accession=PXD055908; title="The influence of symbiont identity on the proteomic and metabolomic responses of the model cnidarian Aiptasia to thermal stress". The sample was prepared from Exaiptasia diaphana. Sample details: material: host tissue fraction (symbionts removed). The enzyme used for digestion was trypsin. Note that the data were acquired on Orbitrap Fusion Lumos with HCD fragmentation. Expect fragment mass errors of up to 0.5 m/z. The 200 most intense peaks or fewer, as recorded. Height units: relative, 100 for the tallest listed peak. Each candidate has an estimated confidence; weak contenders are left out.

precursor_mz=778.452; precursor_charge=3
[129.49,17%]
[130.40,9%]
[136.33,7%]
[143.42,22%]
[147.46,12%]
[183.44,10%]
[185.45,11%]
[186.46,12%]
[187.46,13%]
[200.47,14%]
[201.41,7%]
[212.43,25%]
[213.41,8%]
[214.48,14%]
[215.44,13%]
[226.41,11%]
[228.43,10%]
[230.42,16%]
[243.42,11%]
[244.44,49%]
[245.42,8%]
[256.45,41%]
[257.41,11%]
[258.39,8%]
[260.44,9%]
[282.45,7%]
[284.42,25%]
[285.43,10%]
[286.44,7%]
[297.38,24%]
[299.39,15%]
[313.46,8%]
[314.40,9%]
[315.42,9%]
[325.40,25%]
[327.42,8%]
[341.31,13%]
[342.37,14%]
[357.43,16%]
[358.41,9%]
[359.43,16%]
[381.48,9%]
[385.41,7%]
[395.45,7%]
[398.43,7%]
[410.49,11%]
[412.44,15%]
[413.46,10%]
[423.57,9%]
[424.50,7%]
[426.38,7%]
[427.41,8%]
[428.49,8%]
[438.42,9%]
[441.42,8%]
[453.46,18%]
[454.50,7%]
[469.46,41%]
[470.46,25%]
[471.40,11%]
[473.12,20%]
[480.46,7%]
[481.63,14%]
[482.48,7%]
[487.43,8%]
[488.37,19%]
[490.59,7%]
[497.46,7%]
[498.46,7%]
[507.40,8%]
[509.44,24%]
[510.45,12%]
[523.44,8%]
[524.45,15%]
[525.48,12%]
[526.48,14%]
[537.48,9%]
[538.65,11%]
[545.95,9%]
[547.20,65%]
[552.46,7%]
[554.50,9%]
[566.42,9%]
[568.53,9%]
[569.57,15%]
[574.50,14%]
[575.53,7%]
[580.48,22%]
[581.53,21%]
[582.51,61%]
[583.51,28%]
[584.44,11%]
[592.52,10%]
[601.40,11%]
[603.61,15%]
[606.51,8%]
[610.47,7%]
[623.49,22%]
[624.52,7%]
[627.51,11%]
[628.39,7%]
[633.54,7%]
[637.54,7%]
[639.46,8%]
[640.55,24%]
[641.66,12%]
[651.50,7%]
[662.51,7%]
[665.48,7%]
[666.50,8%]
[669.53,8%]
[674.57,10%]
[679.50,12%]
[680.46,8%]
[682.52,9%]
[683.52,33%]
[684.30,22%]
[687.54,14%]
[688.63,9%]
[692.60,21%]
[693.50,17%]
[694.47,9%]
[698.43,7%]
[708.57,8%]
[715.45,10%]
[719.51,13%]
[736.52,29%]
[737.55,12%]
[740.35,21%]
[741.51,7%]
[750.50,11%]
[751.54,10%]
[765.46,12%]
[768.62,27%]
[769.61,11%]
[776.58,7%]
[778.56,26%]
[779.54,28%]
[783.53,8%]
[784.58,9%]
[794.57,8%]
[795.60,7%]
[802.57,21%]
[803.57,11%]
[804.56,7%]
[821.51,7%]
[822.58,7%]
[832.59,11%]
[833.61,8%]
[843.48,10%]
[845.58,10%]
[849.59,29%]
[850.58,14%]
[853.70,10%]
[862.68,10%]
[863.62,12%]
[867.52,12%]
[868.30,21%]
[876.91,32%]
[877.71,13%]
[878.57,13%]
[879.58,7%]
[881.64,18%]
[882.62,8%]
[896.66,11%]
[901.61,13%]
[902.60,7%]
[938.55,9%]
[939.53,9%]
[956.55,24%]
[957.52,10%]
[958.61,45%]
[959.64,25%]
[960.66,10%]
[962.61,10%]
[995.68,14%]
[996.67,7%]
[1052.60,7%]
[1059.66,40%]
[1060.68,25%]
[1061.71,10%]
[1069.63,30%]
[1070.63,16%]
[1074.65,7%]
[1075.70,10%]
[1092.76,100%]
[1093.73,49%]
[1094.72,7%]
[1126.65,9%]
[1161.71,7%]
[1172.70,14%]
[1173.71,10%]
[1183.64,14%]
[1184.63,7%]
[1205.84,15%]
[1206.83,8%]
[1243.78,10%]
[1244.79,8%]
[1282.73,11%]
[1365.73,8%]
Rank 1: [+57.0215]-LLGQLPPSVQALTGVDLSQVLK
Estimated probability: 0.75
Close rivals: nothing close
Measured neutral mass: 2332.334 Da
Fragment annotation:
| m/z | ion |
|---|---|
| 244.44 | y4++ |
| 256.45 | a2 |
| 260.44 | y2 |
| 284.42 | b2 |
| 341.31 | b3 |
| 359.43 | y3 |
| 469.46 | b4 or y4-H2O |
| 487.43 | y4 |
| 574.50 | y5 |
| 582.51 | b5 |
| 583.51 | b5 iso1 |
| 662.51 | b6-NH3 |
| 679.50 | b6 |
| 687.54 | y6 |
| 802.57 | y7 |
| 803.57 | y7 iso1 |
| 863.62 | b8 |
| 876.91 | y17++ |
| 901.61 | y8 |
| 902.60 | y8 iso1 |
| 958.61 | y9 |
| 959.64 | y9 iso1 |
| 962.61 | b9 |
| 1059.66 | y10 |
| 1060.68 | y10 iso1 |
| 1161.71 | b11 |
| 1172.70 | y11 |
| 1173.71 | y11 iso1 |
| 1243.78 | y12 |
| 1244.79 | y12 iso1 |